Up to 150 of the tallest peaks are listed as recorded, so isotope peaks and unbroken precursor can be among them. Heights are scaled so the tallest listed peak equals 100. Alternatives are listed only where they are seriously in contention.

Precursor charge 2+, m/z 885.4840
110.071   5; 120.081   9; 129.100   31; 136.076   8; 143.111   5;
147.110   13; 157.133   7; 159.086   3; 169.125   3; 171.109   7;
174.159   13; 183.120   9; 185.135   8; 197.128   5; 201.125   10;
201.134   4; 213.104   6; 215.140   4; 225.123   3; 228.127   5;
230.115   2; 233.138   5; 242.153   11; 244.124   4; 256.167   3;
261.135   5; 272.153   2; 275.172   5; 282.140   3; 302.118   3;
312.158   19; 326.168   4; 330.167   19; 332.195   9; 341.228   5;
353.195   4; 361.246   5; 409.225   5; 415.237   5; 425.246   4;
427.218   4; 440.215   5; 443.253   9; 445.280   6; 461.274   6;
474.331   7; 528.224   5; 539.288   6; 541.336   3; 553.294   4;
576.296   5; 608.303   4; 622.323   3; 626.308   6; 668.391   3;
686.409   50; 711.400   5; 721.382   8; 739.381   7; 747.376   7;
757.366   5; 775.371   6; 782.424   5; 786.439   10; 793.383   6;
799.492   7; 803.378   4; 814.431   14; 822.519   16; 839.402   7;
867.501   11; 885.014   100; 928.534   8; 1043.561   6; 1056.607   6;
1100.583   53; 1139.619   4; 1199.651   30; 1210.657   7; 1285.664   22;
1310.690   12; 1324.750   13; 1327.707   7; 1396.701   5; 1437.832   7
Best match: LSELQVGDEIPDLTLK (very high, 99%)
Chemical formula: C78H132N18O28
Calculated monoisotopic mass: 1768.9458 Da
Precursor mass error: +4.3 ppm
Bond coverage: 12 of 15
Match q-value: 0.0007
Ion assignments:
m/z 147.110: y1
m/z 361.246: y3
m/z 474.331: y4
m/z 686.409: y6
m/z 799.492: y7
m/z 928.534: y8
m/z 1043.561: y9
m/z 1100.583: y10
m/z 1199.651: y11
m/z 1327.707: y12
m/z 201.125: b2
m/z 330.167: b3
m/z 443.253: b4
m/z 668.391: y6-H2O
m/z 1310.690: y12-NH3
m/z 312.158: b3-H2O
m/z 425.246: b4-H2O
m/z 553.294: b5-H2O
m/z 326.168: int. IPD
m/z 427.218: int. PDLT

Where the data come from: The digestion used trypsin.